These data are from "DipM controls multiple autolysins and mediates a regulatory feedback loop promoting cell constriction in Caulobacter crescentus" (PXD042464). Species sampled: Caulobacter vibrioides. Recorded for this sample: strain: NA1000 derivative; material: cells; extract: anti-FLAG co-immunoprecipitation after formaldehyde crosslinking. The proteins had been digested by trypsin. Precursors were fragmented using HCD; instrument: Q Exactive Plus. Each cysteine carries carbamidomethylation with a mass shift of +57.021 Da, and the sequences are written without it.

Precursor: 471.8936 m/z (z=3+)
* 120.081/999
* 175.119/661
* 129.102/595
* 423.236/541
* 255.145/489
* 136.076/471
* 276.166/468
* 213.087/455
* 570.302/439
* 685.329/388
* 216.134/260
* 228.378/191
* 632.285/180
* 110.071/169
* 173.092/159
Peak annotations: 120.08 [immonium F] | 173.09 [TA internal] | 175.12 [y1] | 213.09 [DP internal] | 216.13 [b2] | 276.17 [y2] | 423.24 [y3] | 570.30 [y4] | 632.29 [b6] | 685.33 [y5]
Top hit: SKTAEDPDFFTR
How sure: 0.99
Mods: none | Molecular formula: C62H92N16O22 | Theoretical neutral mass: 1412.6572 Da | Precursor error: +1.2 ppm | Bonds covered: 7 of 11 | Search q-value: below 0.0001 | Protein: Carbonic anhydrase (CCNA_03684, A0A0H3CC78) | Neutral mass: 1412.659 Da | Order taken from the database: S1-K2, T3-D6